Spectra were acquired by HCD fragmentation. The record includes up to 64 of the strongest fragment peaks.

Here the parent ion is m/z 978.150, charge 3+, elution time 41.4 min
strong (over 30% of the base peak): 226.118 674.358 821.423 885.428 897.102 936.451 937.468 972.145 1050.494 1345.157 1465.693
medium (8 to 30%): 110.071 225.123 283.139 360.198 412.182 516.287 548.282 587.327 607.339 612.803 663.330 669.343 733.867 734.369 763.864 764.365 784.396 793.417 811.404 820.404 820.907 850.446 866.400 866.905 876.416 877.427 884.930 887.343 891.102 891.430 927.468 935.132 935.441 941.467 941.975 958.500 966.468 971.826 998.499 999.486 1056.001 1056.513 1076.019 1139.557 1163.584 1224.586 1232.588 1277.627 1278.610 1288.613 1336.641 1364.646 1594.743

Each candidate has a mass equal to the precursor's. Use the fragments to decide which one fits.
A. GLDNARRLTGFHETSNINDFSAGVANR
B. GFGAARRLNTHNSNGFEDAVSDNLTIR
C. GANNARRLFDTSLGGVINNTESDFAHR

Answer: A

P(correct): 0.99
Fragment ions:
ion	m/z
imm H	110.07
y3	360.20
y5	516.29
y6	587.33
y7	674.36
b13²⁺	734.37
y8	821.42
y16²⁺	866.40
y16²⁺+i	866.91
b16-H2O²⁺	876.42
b16²⁺	885.43
y9	936.45
b17²⁺	941.98
prec-H2O³⁺	972.15
y10	1050.49
b19²⁺	1056.51
y11	1163.58
y12	1277.63
b24-NH3²⁺	1278.61
y13	1364.65
y14	1465.69
y15	1594.74